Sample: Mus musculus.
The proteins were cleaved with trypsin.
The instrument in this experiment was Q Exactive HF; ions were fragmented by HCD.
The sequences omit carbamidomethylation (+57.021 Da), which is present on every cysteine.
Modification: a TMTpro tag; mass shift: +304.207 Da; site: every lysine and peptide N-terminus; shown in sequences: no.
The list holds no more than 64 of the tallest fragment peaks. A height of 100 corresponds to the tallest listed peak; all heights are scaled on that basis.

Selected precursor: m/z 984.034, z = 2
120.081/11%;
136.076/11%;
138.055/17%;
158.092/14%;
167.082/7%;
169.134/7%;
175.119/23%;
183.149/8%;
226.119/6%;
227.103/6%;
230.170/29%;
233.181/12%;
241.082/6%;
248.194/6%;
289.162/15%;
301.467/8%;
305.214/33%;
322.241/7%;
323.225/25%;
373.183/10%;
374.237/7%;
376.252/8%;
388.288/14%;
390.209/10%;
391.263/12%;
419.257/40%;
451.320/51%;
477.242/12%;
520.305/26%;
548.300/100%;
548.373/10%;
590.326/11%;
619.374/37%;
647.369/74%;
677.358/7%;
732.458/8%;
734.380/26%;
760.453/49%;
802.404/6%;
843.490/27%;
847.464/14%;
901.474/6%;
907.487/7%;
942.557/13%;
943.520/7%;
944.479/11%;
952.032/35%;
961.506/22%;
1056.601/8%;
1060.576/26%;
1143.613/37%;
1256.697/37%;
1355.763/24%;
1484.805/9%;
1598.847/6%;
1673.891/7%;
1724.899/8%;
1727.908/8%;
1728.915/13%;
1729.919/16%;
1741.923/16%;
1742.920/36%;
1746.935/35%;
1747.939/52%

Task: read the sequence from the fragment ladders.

For the precursor at m/z 984.034 in charge state 2+, the neutral mass is 1966.053 Da.

The y ions, taken from the C-terminus, build up from water plus a proton (19.018):
y1 175.119: +156.101 = R
y 289.162: +114.043 = tentatively N, or G + G
y 390.209: +101.047 = T
y 477.242: +87.033 = S
y 590.326: +113.084 = L/I
y 677.358: +87.032 = S
y 734.380: +57.022 = G
y 847.464: +113.084 = L/I
y 961.506: +114.042 = N
y 1060.576: +99.070 = V
Subtract the last y ion from the whole peptide (MH+): 906.48 = an open gap

From a start of one proton (1.007), the b ions read from the N-terminal end:
b1 419.257: +418.250 = N with the terminal +304.21
b2 548.300: +129.043 = E
b3 647.369: +99.069 = V
b4 760.453: +113.084 = L/I
b5 907.487: +147.034 = M(+15.99)

Result: NEVLM[+15.9949]VNLGSLST<114.043>R, incomplete where a mass is shown. L is written for L/I.

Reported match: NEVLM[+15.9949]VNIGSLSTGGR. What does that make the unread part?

GG weighs 114.043, for the gap of 114.043.
Peptide mass: 1966.048 Da (calculated).

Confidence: near certain, 99%
Peak assignments:
m/z 158.092: y1-NH3
m/z 175.119: y1
m/z 289.162: y3
m/z 305.214: cleaved tag
m/z 373.183: y4-NH3
m/z 390.209: y4
m/z 391.263: a1
m/z 419.257: b1
m/z 477.242: y5
m/z 520.305: a2
m/z 548.300: b2
m/z 590.326: y6
m/z 619.374: a3
m/z 647.369: b3
m/z 677.358: y7
m/z 732.458: a4
m/z 734.380: y8
m/z 760.453: b4
m/z 843.490: b5-CH4SO
m/z 847.464: y9
m/z 907.487: b5
m/z 942.557: b6-CH4SO
m/z 944.479: y10-NH3
m/z 952.032: p-CH4SO 2+
m/z 961.506: y10
m/z 1056.601: b7-CH4SO
m/z 1060.576: y11
m/z 1143.613: y12-CH4SO
m/z 1256.697: y13-CH4SO
m/z 1355.763: y14-CH4SO
m/z 1484.805: y15-CH4SO